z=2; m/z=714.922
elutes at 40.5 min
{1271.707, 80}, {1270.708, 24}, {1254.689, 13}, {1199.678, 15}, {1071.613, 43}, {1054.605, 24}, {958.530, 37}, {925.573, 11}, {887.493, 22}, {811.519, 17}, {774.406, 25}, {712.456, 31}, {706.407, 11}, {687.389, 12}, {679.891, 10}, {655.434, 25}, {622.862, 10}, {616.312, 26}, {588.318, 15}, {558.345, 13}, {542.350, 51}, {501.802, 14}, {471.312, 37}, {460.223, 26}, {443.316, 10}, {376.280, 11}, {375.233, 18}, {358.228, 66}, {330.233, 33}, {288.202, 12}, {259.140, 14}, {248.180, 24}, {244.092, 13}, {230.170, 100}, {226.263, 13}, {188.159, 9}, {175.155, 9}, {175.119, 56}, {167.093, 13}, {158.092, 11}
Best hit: (+229.16)-QLAIGVNEVTR (99%)
Chemical formula: C59[13C]4H110N17[15N]O19 | Explained intensity: 65% | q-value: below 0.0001 | Protein: Ribonuclease P protein subunit p38 (RPP38, P78345) | Protein's organism: Homo sapiens | Residues the ladder does not order: V9-T10
Ion assignments: cleaved tag (230.170) | b1 (358.228) | y1 (175.119) | b3 (542.350) | y10 (1071.613) | y9 (958.530) | b2 (471.312) | a1 (330.233) | b5 (712.456) | y7 (774.406) | b4 (655.434) | b8 (1054.605) | y8 (887.493) | y3 (375.233) | b6 (811.519) | y2-NH3 (259.140) | int NE (244.092) | y1-NH3 (158.092) | parent-NH3^2 (706.407) | b7 (925.573) | a2 (443.316)

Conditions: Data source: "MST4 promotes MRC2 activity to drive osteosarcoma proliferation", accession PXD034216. The sample under study is from Homo sapiens. Sample details: strain: SaOS-2; material: osteosarcoma cells; tmt mix: MST4 overexpression and empty vector control, three replicates each. Proteolysis: trypsin. Run on Orbitrap Fusion, fragmented with HCD.